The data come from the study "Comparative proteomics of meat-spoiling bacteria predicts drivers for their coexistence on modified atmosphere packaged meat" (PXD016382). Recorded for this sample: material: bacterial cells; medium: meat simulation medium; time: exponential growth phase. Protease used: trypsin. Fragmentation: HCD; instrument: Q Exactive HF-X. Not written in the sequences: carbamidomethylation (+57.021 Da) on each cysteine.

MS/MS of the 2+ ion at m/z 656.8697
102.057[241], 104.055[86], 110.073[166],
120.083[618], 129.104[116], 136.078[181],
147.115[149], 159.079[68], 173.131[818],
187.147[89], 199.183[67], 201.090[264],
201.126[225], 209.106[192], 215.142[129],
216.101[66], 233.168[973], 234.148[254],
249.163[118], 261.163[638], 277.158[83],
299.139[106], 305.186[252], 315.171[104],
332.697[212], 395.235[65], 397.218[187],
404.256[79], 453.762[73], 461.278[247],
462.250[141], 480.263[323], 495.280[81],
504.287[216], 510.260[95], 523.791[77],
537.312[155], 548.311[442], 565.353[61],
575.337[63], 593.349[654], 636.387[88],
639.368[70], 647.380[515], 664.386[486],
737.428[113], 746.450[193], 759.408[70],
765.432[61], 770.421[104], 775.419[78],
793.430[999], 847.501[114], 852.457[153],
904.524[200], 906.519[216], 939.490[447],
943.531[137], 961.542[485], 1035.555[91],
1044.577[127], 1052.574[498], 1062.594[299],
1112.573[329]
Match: FLLSDTVGFVSK (very strong, 99%)
Mods: none; Formula: C62H97N13O18; Mass error: +13.2 ppm; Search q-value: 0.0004; Precursor neutral mass: 1311.725 Da
Peak assignments: a2 233.168; b2 261.163; immonium F 120.083; y10 1052.574; y9 939.490; y2 234.148; b4 461.278; y5 537.312; y8 852.457; y1 147.115; y1-18 129.104; y7 737.428; y10-17 1035.555
Looks chimeric with: HAASLIAELTGGTVVSGVASK (3+, m/z 656.71): b2 209.106; y3 305.186; y4 404.256; b5 480.263; y6 548.311; b6 593.349; y7 647.380; b7 664.386; y8 746.450; b8 793.430; y9 847.501; y10 904.524; b9 906.519; y11 961.542; y12 1062.594